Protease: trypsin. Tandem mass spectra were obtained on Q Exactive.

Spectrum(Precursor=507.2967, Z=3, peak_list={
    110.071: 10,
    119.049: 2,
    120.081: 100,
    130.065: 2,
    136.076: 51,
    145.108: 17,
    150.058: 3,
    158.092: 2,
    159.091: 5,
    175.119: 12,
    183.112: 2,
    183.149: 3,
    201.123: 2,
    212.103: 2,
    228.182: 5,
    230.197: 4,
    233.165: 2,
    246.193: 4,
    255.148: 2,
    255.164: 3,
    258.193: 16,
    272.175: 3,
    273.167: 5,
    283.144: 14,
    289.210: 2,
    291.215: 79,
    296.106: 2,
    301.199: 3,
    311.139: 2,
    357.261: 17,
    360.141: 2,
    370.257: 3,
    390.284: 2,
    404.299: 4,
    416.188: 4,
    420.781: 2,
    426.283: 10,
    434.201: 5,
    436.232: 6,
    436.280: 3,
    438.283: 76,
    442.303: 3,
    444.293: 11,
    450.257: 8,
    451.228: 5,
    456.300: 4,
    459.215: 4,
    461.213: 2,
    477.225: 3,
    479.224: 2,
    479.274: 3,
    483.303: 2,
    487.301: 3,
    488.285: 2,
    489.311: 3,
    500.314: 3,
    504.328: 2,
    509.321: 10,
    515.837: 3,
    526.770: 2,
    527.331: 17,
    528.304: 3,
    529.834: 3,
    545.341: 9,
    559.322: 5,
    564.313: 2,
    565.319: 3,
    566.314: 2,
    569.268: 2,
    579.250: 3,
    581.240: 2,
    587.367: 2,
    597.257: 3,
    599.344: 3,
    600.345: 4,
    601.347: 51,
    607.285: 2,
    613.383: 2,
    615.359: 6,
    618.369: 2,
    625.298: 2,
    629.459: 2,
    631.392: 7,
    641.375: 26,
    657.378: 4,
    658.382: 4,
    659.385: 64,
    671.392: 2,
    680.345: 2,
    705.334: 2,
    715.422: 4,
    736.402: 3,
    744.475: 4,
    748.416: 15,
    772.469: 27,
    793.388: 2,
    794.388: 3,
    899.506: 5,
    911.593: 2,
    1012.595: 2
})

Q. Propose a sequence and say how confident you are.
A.
  [+144.1021]-LVSTNLFYFK[+144.1021]: firm, 99%

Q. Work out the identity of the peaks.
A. {"291.215": "y(1)", "438.283": "y(2)", "601.347": "y(3)", "748.416": "y(4)", "258.193": "b(1)", "357.261": "b(2)", "444.293": "b(3)", "545.341": "b(4)", "659.385": "b(5)", "772.469": "b(6)", "426.283": "b(3)-H2O", "527.331": "b(4)-H2O", "641.375": "b(5)-H2O", "230.197": "a(1)", "631.392": "a(5)", "744.475": "a(6)", "283.144": "internal FY-CO", "311.139": "internal FY", "120.081": "immonium F", "136.076": "immonium Y", "145.108": "cleaved tag"}

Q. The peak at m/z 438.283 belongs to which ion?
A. The peak at m/z 438.283 is assigned to y(2), which represents the last 2 residues (FK), charge 1+.

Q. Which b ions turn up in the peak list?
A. b1, b2, b3, b4, b5 and b6.

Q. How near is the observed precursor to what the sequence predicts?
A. The error is -0.5 ppm relative to the theoretical m/z of 507.2969.